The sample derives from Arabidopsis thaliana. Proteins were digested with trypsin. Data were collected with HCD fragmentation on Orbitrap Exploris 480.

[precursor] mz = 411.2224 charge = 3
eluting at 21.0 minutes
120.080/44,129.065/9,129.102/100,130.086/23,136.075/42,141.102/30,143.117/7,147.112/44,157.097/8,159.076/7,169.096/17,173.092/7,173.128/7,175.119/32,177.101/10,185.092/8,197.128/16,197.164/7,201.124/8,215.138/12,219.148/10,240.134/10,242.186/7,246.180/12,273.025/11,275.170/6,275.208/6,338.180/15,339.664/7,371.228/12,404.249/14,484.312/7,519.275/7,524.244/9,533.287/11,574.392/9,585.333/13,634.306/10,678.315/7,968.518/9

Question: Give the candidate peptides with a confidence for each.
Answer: KIELNDDGTVK
Posterior probability: 0.99

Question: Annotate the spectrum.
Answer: 129.102 = y1-H2O, 130.086 = y1-NH3, 147.112 = y1, 242.186 = b2, 246.180 = y2, 371.228 = b3, 404.249 = y4, 484.312 = b4, 519.275 = y5, 634.306 = y6

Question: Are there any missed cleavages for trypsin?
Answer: 1 missed: after K1.

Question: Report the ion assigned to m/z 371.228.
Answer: m/z 371.228 = b3; the first 3 residues (KIE), charge 1+.